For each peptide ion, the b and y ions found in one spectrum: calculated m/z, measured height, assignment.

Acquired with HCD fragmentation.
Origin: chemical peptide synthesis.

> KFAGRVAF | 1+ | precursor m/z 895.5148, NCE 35
166.086,0.040 [y_1];237.123,0.030 [y_2];276.171,0.070 [b_2];336.192,0.040 [y_3];347.208,0.160 [b_3];
404.229,0.070 [b_4];492.293,0.110 [y_4];549.314,0.080 [y_5];560.330,1.000 [b_5];620.352,0.210 [y_6];
659.399,0.150 [b_6];730.436,0.370 [b_7];767.420,0.100 [y_7]

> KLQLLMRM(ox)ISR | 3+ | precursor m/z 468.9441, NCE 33
175.119,0.211 [y_1];242.186,0.105 [b_2];262.151,0.053 [y_2];370.245,0.026 [b_3];375.235,0.053 [y_3];
405.210,0.053 [y_6++];461.752,0.132 [y_7++];483.329,0.026 [b_4];518.294,0.263 [y_8++];582.323,1.000 [y_9++];
596.413,0.026 [b_5];638.865,1.000 [y_10++]

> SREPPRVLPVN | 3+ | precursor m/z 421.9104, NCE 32
133.061,0.480 [y_1];244.140,0.020 [b_2];329.182,0.020 [y_3];362.198,0.180 [b_6++];373.183,0.060 [b_3];
411.733,0.200 [b_7++];446.274,0.020 [y_8++];468.275,1.000 [b_8++];516.801,0.270 [b_9++];566.335,0.210 [b_10++];
1032.595,0.030 [b_9]

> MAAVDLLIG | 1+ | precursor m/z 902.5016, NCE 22
274.122,0.020 [b_3];373.190,0.030 [b_4];488.217,0.070 [b_5];601.301,0.350 [b_6];629.387,0.010 [y_6];
700.424,0.010 [y_7];714.385,1.000 [b_7];827.470,0.650 [b_8]

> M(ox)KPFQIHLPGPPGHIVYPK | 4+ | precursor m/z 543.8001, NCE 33
147.113,0.170 [y_1];244.166,0.690 [y_2];276.138,0.240 [b_2];300.158,0.030 [b_7+++];324.662,0.020 [b_5++];
373.190,0.160 [b_3];378.724,0.130 [y_6++];381.204,0.040 [b_6++];387.885,0.100 [y_11+++];389.211,0.020 [b_10+++];
407.229,0.260 [y_3];449.734,0.650 [b_7++];455.761,0.070 [y_8++];471.266,0.050 [y_13+++];504.287,0.760 [y_9++];
506.276,0.420 [b_8++];518.606,0.230 [b_14+++];532.798,0.180 [y_10++];556.301,0.140 [b_15+++];581.324,1.000 [y_11++];
583.313,0.290 [b_10++];589.324,0.090 [b_16+++];600.670,0.030 [y_16+++];619.381,0.180 [y_5];631.839,0.030 [b_11++];
633.021,0.480 [y_17+++];637.866,0.140 [y_12++];648.317,0.080 [b_5];675.719,0.030 [y_18+++];680.366,0.020 [b_12++];
706.396,0.050 [y_13++];708.876,0.180 [b_13++];756.440,0.090 [y_6];761.401,0.240 [b_6];777.406,0.130 [b_14++];
813.462,0.100 [y_7];826.967,0.030 [y_15++];883.482,0.040 [b_16++];898.460,0.080 [b_7];900.501,0.150 [y_16++];
910.515,0.390 [y_8];1007.567,0.070 [y_9];1011.544,0.050 [b_8];1064.589,0.100 [y_10];1161.641,0.200 [y_11]